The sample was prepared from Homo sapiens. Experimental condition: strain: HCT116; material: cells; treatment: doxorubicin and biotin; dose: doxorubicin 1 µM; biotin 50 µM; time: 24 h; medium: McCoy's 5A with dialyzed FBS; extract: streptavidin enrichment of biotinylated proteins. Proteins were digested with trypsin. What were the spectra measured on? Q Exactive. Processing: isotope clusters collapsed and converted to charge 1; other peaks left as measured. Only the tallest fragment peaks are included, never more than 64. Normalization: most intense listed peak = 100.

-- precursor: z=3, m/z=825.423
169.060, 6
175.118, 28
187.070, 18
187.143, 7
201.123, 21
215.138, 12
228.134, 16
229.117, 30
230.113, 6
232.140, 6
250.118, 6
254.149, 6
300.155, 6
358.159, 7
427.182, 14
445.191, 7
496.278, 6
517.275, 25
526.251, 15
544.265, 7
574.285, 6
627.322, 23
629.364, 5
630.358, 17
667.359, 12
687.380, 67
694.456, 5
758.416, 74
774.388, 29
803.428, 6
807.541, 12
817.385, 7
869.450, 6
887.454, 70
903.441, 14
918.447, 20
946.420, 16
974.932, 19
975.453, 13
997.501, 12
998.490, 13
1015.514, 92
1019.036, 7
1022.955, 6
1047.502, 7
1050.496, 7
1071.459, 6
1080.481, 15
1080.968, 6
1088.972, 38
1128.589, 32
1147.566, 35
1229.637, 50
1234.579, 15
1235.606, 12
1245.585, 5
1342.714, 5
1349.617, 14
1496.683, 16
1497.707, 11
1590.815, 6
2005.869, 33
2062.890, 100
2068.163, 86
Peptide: unidentified
Precursor neutral mass: 2473.247 Da